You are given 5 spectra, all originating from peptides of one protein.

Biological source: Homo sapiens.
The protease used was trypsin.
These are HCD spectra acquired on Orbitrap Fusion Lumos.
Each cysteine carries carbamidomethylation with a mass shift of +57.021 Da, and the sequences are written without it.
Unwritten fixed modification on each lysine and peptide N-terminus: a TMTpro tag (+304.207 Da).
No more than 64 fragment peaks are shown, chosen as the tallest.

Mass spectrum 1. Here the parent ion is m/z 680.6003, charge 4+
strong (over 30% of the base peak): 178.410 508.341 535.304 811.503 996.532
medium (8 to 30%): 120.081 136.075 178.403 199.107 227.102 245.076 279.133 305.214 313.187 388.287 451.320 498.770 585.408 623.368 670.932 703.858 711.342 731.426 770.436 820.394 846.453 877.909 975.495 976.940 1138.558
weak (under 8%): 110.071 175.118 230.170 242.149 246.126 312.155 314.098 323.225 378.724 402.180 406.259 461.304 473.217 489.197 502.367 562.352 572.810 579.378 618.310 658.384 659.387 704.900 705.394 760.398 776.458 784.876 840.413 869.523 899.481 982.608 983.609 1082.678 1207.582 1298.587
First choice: TEPVDEYCIQALPEFDGK (0.99)
Annotation: 120.081 (immonium F) | 136.075 (immonium Y) | 305.214 (tag ion) | 312.155 (int PVD) | 313.187 (int IQA) | 402.180 (int CIQ) | 406.259 (b1) | 451.320 (y1) | 473.217 (int CIQA) | 489.197 (int PEFD) | 498.770 (y6++) | 508.341 (y2) | 535.304 (b2) | 623.368 (y3) | 731.426 (b4) | 770.436 (y4) | 846.453 (b5) | 899.481 (y5) | 975.495 (b6) | 996.532 (y6) | 1138.558 (b7) | 1298.587 (b8)

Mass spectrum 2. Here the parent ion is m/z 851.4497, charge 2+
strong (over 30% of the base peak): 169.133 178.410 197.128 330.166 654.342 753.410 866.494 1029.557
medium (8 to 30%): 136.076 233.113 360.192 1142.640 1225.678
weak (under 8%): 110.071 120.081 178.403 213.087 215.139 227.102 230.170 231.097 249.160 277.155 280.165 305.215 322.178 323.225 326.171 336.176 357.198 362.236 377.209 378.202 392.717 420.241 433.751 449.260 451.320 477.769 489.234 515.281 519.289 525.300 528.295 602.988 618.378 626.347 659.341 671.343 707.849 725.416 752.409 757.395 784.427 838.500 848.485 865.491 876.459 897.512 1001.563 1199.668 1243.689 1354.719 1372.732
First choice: GYEVIYLTEPVD (0.99)
Annotation: 136.076 (immonium Y) | 169.133 (int PV-CO) | 197.128 (int PV) | 213.087 (int TE-H2O) | 215.139 (int LT) | 227.102 (int EP) | 231.097 (int TE) | 233.113 (y2) | 249.160 (int IY-CO) | 277.155 (int IY) | 305.215 (tag ion) | 326.171 (int EPV) | 330.166 (y3) | 360.192 (int YLT-H2O) | 362.236 (b1) | 378.202 (int YLT) | 525.300 (b2) | 626.347 (a3) | 654.342 (b3) | 725.416 (a4) | 753.410 (b4) | 838.500 (a5) | 848.485 (b5-H2O) | 866.494 (b5) | 1001.563 (a6) | 1029.557 (b6) | 1142.640 (b7) | 1225.678 (b8-H2O) | 1243.689 (b8) | 1354.719 (b9-H2O) | 1372.732 (b9)

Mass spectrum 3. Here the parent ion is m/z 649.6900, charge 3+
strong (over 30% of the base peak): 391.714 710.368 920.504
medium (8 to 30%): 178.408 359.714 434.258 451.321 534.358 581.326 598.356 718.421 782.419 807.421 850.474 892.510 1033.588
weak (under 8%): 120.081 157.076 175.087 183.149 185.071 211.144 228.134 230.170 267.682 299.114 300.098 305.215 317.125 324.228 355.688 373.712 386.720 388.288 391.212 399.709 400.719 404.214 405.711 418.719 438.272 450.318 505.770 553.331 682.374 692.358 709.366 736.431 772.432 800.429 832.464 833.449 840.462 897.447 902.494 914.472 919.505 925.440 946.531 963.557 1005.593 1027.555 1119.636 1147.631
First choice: EFEPLLNW[Oxidation]M[Oxidation]K (0.90)
Annotation: 120.081 (immonium F) | 183.149 (int PL-CO) | 211.144 (int PL) | 228.134 (int LN) | 305.215 (tag ion) | 317.125 (int NW[Oxidation]) | 324.228 (int PLL) | 400.719 (y3++) | 434.258 (b1) | 438.272 (int PLLN) | 451.321 (y1) | 505.770 (y5-NH3++) | 534.358 (y2-CH4SO) | 553.331 (a2) | 581.326 (b2) | 598.356 (y2) | 682.374 (a3) | 692.358 (b3-H2O) | 710.368 (b3) | 736.431 (y3-CH4SO) | 782.419 (y3-H2O) | 800.429 (y3) | 807.421 (b4) | 850.474 (y4-CH4SO) | 892.510 (a5) | 897.447 (y4-NH3) | 902.494 (b5-H2O) | 914.472 (y4) | 920.504 (b5) | 963.557 (y5-CH4SO) | 1005.593 (a6) | 1027.555 (y5) | 1033.588 (b6) | 1119.636 (a7) | 1147.631 (b7)

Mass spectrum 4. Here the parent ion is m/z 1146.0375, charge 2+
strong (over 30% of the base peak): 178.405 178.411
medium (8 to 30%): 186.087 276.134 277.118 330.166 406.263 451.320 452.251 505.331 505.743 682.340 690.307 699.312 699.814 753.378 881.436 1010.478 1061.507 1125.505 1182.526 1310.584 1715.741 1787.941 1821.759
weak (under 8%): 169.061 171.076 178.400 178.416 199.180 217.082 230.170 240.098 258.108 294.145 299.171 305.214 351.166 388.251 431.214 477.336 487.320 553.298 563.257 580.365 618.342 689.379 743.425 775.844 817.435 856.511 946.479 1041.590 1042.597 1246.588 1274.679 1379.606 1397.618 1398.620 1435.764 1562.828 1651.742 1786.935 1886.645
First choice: M[Oxidation]TEAQEDGQSTSELIGQF (0.99)
Annotation: 276.134 (y2-H2O) | 277.118 (y2-NH3) | 294.145 (y2) | 299.171 (int IGQ) | 305.214 (tag ion) | 330.166 (int SEL) | 351.166 (y3) | 431.214 (int TSEL) | 452.251 (b1) | 553.298 (b2) | 618.342 (b3-CH4SO) | 682.340 (b3) | 689.379 (b4-CH4SO) | 753.378 (b4) | 817.435 (b5-CH4SO) | 881.436 (b5) | 946.479 (b6-CH4SO) | 1010.478 (b6) | 1061.507 (b7-CH4SO) | 1125.505 (b7) | 1182.526 (b8) | 1246.588 (b9-CH4SO) | 1310.584 (b9) | 1379.606 (b10-H2O) | 1397.618 (b10) | 1398.620 (b10 isotope)

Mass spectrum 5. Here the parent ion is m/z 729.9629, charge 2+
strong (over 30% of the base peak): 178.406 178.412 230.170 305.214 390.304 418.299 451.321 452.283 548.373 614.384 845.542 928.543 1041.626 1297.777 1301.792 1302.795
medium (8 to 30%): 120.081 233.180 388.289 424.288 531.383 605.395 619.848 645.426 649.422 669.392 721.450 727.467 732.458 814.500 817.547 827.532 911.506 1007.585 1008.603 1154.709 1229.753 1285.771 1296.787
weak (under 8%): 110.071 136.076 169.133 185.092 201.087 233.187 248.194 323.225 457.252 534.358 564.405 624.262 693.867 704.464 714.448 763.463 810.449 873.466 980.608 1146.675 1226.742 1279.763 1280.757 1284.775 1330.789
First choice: IINSLYK (0.99)
Annotation: 136.076 (immonium Y) | 305.214 (tag ion) | 390.304 (a1) | 418.299 (b1) | 451.321 (y1) | 531.383 (b2) | 614.384 (y2) | 645.426 (b3) | 704.464 (a4) | 714.448 (b4-H2O) | 721.450 (precursor-NH3++) | 727.467 (y3) | 732.458 (b4) | 814.500 (y4) | 817.547 (a5) | 827.532 (b5-H2O) | 845.542 (b5) | 928.543 (y5) | 980.608 (a6) | 1008.603 (b6) | 1041.626 (y6)

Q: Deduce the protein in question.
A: Endoplasmin (HSP90B1, P14625).

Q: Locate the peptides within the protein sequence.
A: IINSLYK (89-95), MTEAQEDGQSTSELIGQF (178-195), GYEVIYLTEPVD (562-573), TEPVDEYCIQALPEFDGK (569-586), EFEPLLNWMK (614-623).

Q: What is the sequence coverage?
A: The covered part amounts to 60 of 803 residues (7%).